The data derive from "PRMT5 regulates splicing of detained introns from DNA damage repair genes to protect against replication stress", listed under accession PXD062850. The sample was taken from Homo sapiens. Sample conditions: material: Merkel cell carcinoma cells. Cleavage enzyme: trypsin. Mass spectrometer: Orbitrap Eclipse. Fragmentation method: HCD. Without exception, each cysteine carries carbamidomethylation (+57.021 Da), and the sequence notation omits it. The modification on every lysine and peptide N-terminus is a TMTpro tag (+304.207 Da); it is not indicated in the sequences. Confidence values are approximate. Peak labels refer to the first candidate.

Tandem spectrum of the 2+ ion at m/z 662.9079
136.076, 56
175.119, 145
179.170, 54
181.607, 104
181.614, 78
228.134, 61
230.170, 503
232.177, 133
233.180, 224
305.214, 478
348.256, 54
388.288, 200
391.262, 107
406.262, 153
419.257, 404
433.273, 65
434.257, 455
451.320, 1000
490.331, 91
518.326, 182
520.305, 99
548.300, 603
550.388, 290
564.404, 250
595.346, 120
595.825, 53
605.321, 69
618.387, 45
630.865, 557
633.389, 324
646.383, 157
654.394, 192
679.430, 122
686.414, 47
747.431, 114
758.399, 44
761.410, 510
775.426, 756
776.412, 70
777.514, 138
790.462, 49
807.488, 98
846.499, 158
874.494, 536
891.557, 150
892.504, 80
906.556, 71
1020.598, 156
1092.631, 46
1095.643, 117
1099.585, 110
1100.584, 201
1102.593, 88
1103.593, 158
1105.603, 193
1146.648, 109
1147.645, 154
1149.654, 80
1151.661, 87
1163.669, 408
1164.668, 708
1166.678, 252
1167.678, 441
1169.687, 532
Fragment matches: [(228.134, "int(VAG)"), (305.214, "intact tag"), (391.262, "a1"), (419.257, "b1"), (451.320, "y1"), (490.331, "a2"), (518.326, "b2"), (550.388, "y2"), (618.387, "a4"), (646.383, "b4"), (654.394, "p-17^2"), (679.430, "y3"), (747.431, "a5"), (758.399, "b5-17"), (775.426, "b5"), (790.462, "y5-17"), (807.488, "y5"), (846.499, "a6"), (874.494, "b6"), (906.556, "y6")]
Match: NVAGEVK
Assignment confidence: 95%
Modified residues: only the fixed ones; Theoretical neutral mass: 1323.8007 Da; Explained intensity: 35%; Cleavages seen: 5 of 6; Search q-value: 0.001; Source protein: Peroxidasin homolog (PXDN, Q92626); Residues: 321-327; Protein's organism: Homo sapiens